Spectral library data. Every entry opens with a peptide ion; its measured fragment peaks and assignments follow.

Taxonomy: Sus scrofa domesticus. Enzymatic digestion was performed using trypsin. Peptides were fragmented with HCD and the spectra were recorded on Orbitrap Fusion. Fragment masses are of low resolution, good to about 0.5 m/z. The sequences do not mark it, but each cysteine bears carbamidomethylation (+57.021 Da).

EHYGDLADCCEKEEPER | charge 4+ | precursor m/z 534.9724
129.20 24
133.04 48
136.10 20 imm Y
175.20 41 y1
221.06 16
249.09 57
267.11 46 b2
335.11 22
335.83 27
344.28 16
359.02 16
384.24 16 y3-NH3
385.36 16
401.11 79 y3
402.15 27 y3 isotope
430.18 18 b3
469.30 16
530.36 58 y4
531.24 19
538.96 35 y8^2
584.24 50 b5-H2O
585.30 19 b5-H2O isotope
602.22 82 b5
603.26 20 b5 isotope
610.51 17
618.93 85 y9^2
619.93 23
659.37 62 y5
660.47 15 y5 isotope
667.44 22
676.33 100
677.24 35
687.32 16 a6
711.92 52 y11^2
715.36 50 b6
716.32 26 b6 isotope
787.45 23 y6
788.37 22
916.53 35 y7
1076.44 17 y8
Confidence in the match: 99%

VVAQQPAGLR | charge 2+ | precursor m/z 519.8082
171.06 85 a2
172.14 9
175.06 12 y1
183.05 7
199.12 47 b2
200.12 26
217.10 3
226.22 3
240.04 5
257.11 11 y5^2
270.11 7
287.30 3
299.23 5
311.18 7
312.32 7
328.12 9 y3-NH3
339.15 3
345.22 6 y3
376.36 8
398.23 4
399.19 3
416.29 4 y4
495.24 4 y5-H2O
496.31 10 y5-NH3
497.45 3 y5-NH3 isotope
513.33 90 y5
514.39 22 y5 isotope
623.39 5 b6
624.36 11 y6-NH3
641.43 37 y6
642.45 15 y6 isotope
752.39 9 y7-NH3
753.46 3 y7-NH3 isotope
769.47 26 y7
770.49 8 y7 isotope
823.51 6 y8-NH3
840.55 100 y8
841.49 46 y8 isotope
939.55 9 y9
940.58 3 y9 isotope
Confidence in the match: 99%

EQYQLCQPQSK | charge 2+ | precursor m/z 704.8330
129.14 48 y1-H2O
130.07 8
136.08 64 imm Y
147.03 26 y1
181.15 18
198.15 8
223.13 8
226.07 17
234.08 19 y2
240.14 49 b2-H2O
241.16 16
244.09 13
258.04 31 b2
292.13 39
293.09 10
313.15 9
375.10 8
402.18 10
403.14 22 b3-H2O
420.22 10
421.21 12 b3
424.17 8
441.24 9 y4-H2O
459.26 100 y4
460.21 31 y4 isotope
531.24 12 b4-H2O
569.38 8 y5-H2O
570.28 18 y5-NH3
571.40 8 y5-NH3 isotope
747.41 30 y6
748.43 15 y6 isotope
860.43 29 y7
861.48 17 y7 isotope
862.50 7
971.49 11 y8-NH3
972.46 8 y8-NH3 isotope
988.65 11 y8
1151.60 14 y9
1152.56 13
1153.65 8
Confidence in the match: 99%